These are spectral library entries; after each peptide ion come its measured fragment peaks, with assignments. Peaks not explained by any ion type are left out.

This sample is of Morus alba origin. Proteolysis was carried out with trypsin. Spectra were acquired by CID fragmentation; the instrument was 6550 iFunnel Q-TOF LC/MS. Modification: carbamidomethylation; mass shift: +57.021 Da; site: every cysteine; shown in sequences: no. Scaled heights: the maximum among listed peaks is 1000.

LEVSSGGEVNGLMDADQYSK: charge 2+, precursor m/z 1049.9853
72.080 [394] (imm(V))
86.094 [275] (imm(L/I))
234.142 [562] (y2)
243.135 [1000] (b2)
397.208 [318] (y3)
498.248 [136] (b5-H2O)
508.238 [105] (y4-NH3)
573.288 [100] (b6)
640.297 [272] (y5)
711.326 [266] (y6)
731.354 [192] (a8)
759.346 [321] (b8)
826.355 [230] (y7)
858.425 [211] (b9)
870.867 [185] (y17-NH3 2+)
928.916 [351] (y18 2+)
957.396 [309] (y8)
993.439 [133] (y19 2+)
1041.461 [280] (p-NH3 2+)
1127.507 [273] (y10)
1142.550 [204] (b12)
1241.535 [603] (y11)
1526.670 [169] (y14)
1574.671 [117] (b16)
1583.698 [139] (y15)
1670.716 [141] (y16)
Confidence in the match: 0.99

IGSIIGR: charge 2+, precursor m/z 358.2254
86.096 [1000] (imm(L/I))
143.118 [44] (a2)
171.113 [70] (b2)
232.139 [126] (y2)
240.133 [154] (b3-H2O)
345.220 [50] (y3)
349.218 [127] (p-H2O 2+)
458.300 [90] (y4)
545.330 [175] (y5)
602.357 [314] (y6)
Confidence in the match: 0.95

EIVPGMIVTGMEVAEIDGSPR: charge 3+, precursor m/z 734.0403
72.079 [1000] (imm(V))
74.060 [83] (imm(T))
84.043 [88] (imm(E-H2O))
86.095 [597] (imm(L/I))
102.054 [89] (a1)
104.051 [137] (imm(M))
215.139 [214] (a2)
243.133 [474] (b2)
255.144 [156] (y2-NH3)
286.120 [139] (PGM internal)
318.110 [180] (GME internal)
324.192 [87] (b3-H2O)
342.202 [307] (b3)
359.203 [139] (y3)
399.199 [167] (y4-NH3)
416.224 [273] (y4)
531.257 [561] (y5)
644.332 [282] (y6)
740.400 [122] (b7)
773.373 [372] (y7)
844.417 [292] (y8)
929.953 [177] (y18 2+)
930.456 [260] (y18 2+ isotope)
943.480 [122] (y9)
1072.519 [96] (y10)
1257.622 [105] (b12)
Confidence in the match: 0.99

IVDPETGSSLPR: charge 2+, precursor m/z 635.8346
70.063 [663] (imm(P))
86.097 [177] (imm(L/I))
185.163 [689] (a2)
213.159 [155] (b2)
328.186 [843] (b3)
443.178 [512] (DPET internal)
472.287 [198] (y4)
521.250 [400] (y10-NH3 2+)
579.294 [566] (y11 2+)
579.797 [597] (y11 2+ isotope)
699.366 [227] (y7-H2O)
717.380 [991] (y7)
846.438 [163] (y8)
943.481 [456] (y9)
999.486 [307] (b10)
1058.506 [1000] (y10)
Confidence in the match: 0.99